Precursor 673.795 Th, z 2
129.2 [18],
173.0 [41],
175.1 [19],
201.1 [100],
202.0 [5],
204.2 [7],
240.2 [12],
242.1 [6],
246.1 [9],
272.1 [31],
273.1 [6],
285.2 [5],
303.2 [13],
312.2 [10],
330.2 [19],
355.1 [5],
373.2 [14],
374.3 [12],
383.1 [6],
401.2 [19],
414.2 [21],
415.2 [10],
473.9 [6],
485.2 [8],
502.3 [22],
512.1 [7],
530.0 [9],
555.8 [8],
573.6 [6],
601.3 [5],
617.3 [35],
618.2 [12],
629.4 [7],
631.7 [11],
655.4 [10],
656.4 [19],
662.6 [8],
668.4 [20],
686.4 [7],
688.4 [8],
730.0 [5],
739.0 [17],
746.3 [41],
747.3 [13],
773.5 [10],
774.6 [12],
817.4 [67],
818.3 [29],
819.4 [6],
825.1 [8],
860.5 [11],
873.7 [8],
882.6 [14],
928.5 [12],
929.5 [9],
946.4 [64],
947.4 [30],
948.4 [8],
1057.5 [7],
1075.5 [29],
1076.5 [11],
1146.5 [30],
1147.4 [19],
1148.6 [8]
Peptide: AEAQ[+0.9840]EAEDQQAR - secure
Monoisotopic mass: 1345.5746 Da
Share of listed intensity explained: 67%
Protein match: ProSAAS (PCSK1N, Q9UHG2)
Location: 93-104
Precursor neutral mass: 1345.575 Da
Order not shown by the fragments: A1-E2
Marked peaks: y1+ +R (175.1), y2+ +A (246.1), y3+ +Q (374.3), y4+ +Q (502.3), y5+ +D (617.3), y6+ +E (746.3), y7+ +A (817.4), y8+ +E (946.4), y8++ (473.9), y9+ +Q[+0.9840] (1075.5), y10+ +A (1146.5), b2+ +AE (201.1), b3+ +A (272.1), b4+ +Q[+0.9840] (401.2), b6+ +EA (601.3), y4-NH3+ (485.2), y8-H2O+ (928.5), y9-H2O+ (1057.5), y11-H2O++ (629.4), b4-H2O+ (383.1), b5-H2O+ (512.1), a2+ (173.0), a4+ (373.2), y5+ iso1 (618.2), y6+ iso1 (747.3), y7+ iso1 (818.3), y8-H2O+ iso1 (929.5), y8+ iso1 (947.4), y9+ iso1 (1076.5), y10+ iso1 (1147.4)

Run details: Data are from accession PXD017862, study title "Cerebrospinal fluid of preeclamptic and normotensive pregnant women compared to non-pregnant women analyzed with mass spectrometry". Source species: Homo sapiens. Experimental condition: material: cerebrospinal fluid; clinical group: non-pregnant. Digestion protease: trypsin. The spectra come from Orbitrap Fusion Lumos, and fragmentation was by HCD. MS2 resolution: low (0.5 m/z tolerance).